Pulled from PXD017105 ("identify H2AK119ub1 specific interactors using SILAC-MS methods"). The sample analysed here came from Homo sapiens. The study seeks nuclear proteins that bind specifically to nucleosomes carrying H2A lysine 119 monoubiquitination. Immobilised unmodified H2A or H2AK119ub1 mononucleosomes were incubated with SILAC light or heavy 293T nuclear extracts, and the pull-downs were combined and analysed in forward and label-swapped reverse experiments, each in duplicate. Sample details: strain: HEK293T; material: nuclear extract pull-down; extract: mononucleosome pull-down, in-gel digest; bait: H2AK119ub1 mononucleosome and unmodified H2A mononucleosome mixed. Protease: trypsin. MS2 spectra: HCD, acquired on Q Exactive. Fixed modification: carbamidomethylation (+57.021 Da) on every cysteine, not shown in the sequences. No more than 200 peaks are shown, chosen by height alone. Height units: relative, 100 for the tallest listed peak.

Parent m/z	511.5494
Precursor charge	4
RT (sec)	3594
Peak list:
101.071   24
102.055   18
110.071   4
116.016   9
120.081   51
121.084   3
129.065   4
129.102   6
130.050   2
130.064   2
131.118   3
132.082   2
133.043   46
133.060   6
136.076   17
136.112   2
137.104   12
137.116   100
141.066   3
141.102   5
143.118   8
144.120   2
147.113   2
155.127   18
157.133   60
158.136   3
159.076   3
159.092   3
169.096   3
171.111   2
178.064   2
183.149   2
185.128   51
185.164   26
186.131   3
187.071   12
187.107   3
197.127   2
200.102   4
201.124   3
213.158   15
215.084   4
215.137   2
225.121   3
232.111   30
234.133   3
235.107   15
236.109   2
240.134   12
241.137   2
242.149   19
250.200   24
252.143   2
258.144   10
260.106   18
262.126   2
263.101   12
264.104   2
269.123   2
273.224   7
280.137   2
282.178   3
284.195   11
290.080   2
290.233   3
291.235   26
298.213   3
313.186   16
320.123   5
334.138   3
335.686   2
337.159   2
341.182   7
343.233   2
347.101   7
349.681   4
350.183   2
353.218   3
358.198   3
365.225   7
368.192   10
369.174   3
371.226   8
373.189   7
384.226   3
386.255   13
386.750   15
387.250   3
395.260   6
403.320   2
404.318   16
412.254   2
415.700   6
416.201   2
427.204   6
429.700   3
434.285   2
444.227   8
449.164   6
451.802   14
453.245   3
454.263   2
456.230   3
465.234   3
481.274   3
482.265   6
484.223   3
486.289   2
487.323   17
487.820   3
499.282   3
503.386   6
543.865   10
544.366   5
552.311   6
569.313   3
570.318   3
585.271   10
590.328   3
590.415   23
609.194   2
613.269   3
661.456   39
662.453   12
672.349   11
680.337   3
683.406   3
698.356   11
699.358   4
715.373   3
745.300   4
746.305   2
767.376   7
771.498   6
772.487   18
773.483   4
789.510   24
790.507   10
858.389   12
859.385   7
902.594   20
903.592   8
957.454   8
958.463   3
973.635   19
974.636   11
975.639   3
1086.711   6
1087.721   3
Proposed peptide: LK[+8.0142]DFGECVIALQASVIK[+8.0142]K[+8.0142]
ID confidence: firm
Mods: a heavy SILAC label on K2, a heavy SILAC label on K17 and a heavy SILAC label on K18; Formula: C73[13C]18H155N17[15N]6O26S; Calculated mass: 2042.1660 Da; Cleavages seen: 15 of 17; Protein match: Tyrosine-protein kinase BAZ1B (BAZ1B, Q9UIG0); Location: 1090-1107; Residues the ladder does not order: L1-K2, F4-G5
Fragment ions: 101.071 immonium Q, 102.055 immonium E, 120.081 immonium F, 121.084 immonium F isotope, 133.043 immonium C(cam), 137.116 y1-H2O, 155.127 y1, 240.134 int. ASV-H2O, 241.137 int. ASV-H2O isotope, 250.200 b2, 258.144 int. ASV, 273.224 y2-H2O, 284.195 int. VIA, 291.235 y2, 298.213 int. IAL, 313.186 int. ALQ, 320.123 int. DFG, 334.138 int. FGE, 347.101 int. GEC, 349.681 b6++, 350.183 b6++ isotope, 365.225 b3, 371.226 int. ASVI, 373.189 int. CVI, 386.255 y7-H2O++, 386.750 y7-NH3++, 387.250 y7-NH3++ isotope, 395.260 y7++, 404.318 y3, 429.700 b7++, 444.227 int. CVIA, 449.164 int. DFGE, 451.802 y8++, 456.230 int. K[+8.0142]DFG, 487.323 y9++, 503.386 y4, 543.865 y10++, 544.366 y10++ isotope, 569.313 b5, 590.415 y5, 661.456 y6, 662.453 y6 isotope, 680.337 b6-H2O, 698.356 b6, 699.358 b6 isotope, 771.498 y7-H2O, 772.487 y7-NH3, 773.483 y7-NH3 isotope, 789.510 y7, 790.507 y7 isotope, 858.389 b7, 859.385 b7 isotope, 902.594 y8, 903.592 y8 isotope, 957.454 b8, 958.463 b8 isotope, 973.635 y9, 974.636 y9 isotope, 975.639 y9 2nd isotope, 1086.711 y10, 1087.721 y10 isotope